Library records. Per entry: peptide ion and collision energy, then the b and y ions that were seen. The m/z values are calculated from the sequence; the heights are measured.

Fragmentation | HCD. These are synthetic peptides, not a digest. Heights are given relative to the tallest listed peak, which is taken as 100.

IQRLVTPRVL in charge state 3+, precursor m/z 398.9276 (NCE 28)
541.346[100.00] [y9²⁺] 484.324[48.68] [y4] 585.372[19.85] [y5] 477.316[14.00] [y8²⁺] 511.335[10.02] [b4] 532.340[9.36] [b9²⁺] 610.404[9.21] [b5] 242.666[6.81] [y4²⁺] 398.251[5.53] [b3] 256.171[4.77] [b4²⁺]
305.705[2.96] [b5²⁺] 684.440[2.87] [y6] 293.190[2.20] [y5²⁺] 199.629[2.13] [b3²⁺] 356.229[2.10] [b6²⁺] 399.266[1.71] [y7²⁺] 387.271[1.68] [y3] 482.806[1.36] [b8²⁺] 797.524[1.10] [y7] 711.451[1.00] [b6]
242.150[0.95] [b2] 132.102[0.87] [y1] 231.170[0.49] [y2]

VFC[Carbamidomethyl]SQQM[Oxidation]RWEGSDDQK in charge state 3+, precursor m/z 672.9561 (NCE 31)
885.862[100.00] [y14²⁺] 805.847[71.00] [y13²⁺] 275.171[64.55] [y2] 147.113[52.88] [y1] 247.144[45.53] [b2] 649.279[41.67] [y6] 959.396[30.18] [y15²⁺] 390.198[26.71] [y3] 762.331[18.82] [y12²⁺] 407.175[18.04] [b3]
634.272[15.43] [y10²⁺] 778.321[15.06] [y7] 560.755[11.51] [y9²⁺] 964.401[10.73] [y8] 698.302[10.34] [y11²⁺] 505.225[9.82] [y4] 592.257[8.81] [y5] 1120.502[5.49] [y9]

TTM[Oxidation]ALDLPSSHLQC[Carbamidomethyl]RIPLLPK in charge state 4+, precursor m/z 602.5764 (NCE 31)
823.464[100.00] [y14²⁺] 244.166[96.92] [y2] 549.312[49.24] [y14³⁺] 203.103[26.17] [b2] 937.519[23.96] [y16²⁺] 687.906[20.65] [y11²⁺] 774.938[18.47] [y13²⁺] 880.006[15.28] [y15²⁺] 147.113[12.88] [y1] 731.422[11.89] [y12²⁺]
357.250[10.39] [y3] 421.175[9.57] [b4] 649.286[8.92] [b6] 994.062[8.86] [y17²⁺] 567.386[8.72] [y5] 619.376[7.56] [y10²⁺] 350.138[6.93] [b3] 1029.580[5.32] [y18²⁺] 562.834[4.53] [y9²⁺] 1124.661[4.41] [y9]
625.349[4.27] [y16³⁺] 996.602[4.02] [y8] 686.722[3.98] [y18³⁺] 516.961[3.78] [y13³⁺] 458.939[2.93] [y11³⁺] 534.259[2.56] [b5] 769.417[2.04] [y20³⁺] 762.370[2.00] [b7] 487.950[1.89] [y12³⁺]

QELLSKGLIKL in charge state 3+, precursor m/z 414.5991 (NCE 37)
260.197[100.00] [y2] 132.102[46.92] [y1] 543.386[43.99] [y5] 758.513[36.28] [y7] 379.760[20.85] [y7²⁺] 373.281[20.21] [y3] 436.302[14.40] [y8²⁺] 258.108[11.96] [b2] 371.193[10.64] [b3] 671.481[10.11] [y6]
336.244[8.51] [y6²⁺] 871.598[7.56] [y8]

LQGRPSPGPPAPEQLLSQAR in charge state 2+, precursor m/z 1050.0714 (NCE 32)
1041.569[100.00] [y9] 455.272[44.58] [b4] 175.119[41.19] [y1] 1644.870[36.21] [y16] 1058.574[22.69] [b11] 1460.786[21.91] [y14] 815.473[18.52] [y7] 242.150[17.18] [b2] 653.859[16.50] [y12²⁺] 1284.670[15.45] [b13]
730.896[14.65] [y14²⁺] 793.432[14.55] [b8] 1306.711[14.44] [y12] 639.357[12.85] [b6] 461.247[11.28] [y4] 822.939[9.79] [y16²⁺] 1209.659[9.50] [y11] 1925.024[7.31] [b19] 1638.896[6.40] [b16] 246.156[5.69] [y2]
687.415[5.38] [y6]

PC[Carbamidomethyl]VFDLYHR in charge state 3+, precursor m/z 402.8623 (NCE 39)
175.119[100.00] [y1] 258.091[90.82] [b2] 312.178[69.87] [y2] 475.241[63.53] [y3] 475.248[63.53] [y7²⁺] 357.159[45.31] [b3] 588.325[43.77] [y4] 850.421[28.03] [y6] 703.352[21.92] [y5] 619.254[12.16] [b5]
156.593[11.15] [y2²⁺] 238.124[6.75] [y3²⁺] 504.228[5.97] [b4] 949.489[3.31] [y7] 294.666[2.14] [y4²⁺]

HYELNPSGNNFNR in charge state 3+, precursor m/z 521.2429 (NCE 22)
657.299[100.00] [b5] 453.215[89.94] [y8²⁺] 721.338[74.51] [y6] 543.256[17.19] [b4] 664.316[16.22] [y5] 808.370[15.92] [y7] 905.422[14.43] [y8] 550.273[11.92] [y4] 510.236[11.52] [y9²⁺] 421.196[11.00] [b7²⁺]
436.230[10.92] [y3] 377.680[9.42] [b6²⁺] 430.172[9.15] [b3] 329.153[8.12] [b5²⁺] 301.130[6.87] [b2] 289.162[4.67] [y2] 841.384[4.42] [b7] 898.405[4.09] [b8] 332.662[3.55] [y5²⁺] 563.749[3.40] [b10²⁺]
361.172[2.26] [y6²⁺] 637.283[2.15] [b11²⁺] 275.640[1.18] [y4²⁺] 175.119[0.98] [y1] 449.706[0.85] [b8²⁺] 272.132[0.70] [b4²⁺] 506.728[0.68] [b9²⁺]

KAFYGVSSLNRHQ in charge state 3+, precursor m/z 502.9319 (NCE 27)
689.847[100.00] [y12²⁺] 147.076[70.12] [y1] 654.328[64.50] [y11²⁺] 680.860[44.95] [b12²⁺] 580.794[39.60] [y10²⁺] 554.279[34.11] [y4] 841.427[30.81] [y7] 499.262[27.66] [y9²⁺] 421.217[25.12] [y7²⁺] 667.363[24.55] [y5]
754.395[18.35] [y6] 567.293[16.80] [b5] 666.361[13.02] [b6] 840.425[10.74] [b8] 612.330[9.64] [b11²⁺] 200.139[8.50] [b2] 510.271[7.79] [b4] 377.701[7.43] [y6²⁺] 334.185[7.07] [y5²⁺] 470.752[6.79] [y8²⁺]
997.517[6.70] [y9] 284.135[6.60] [y2] 440.236[5.84] [y3] 753.393[4.24] [b7] 277.643[3.40] [y4²⁺] 347.208[3.13] [b3] 377.200[2.65] [b7²⁺]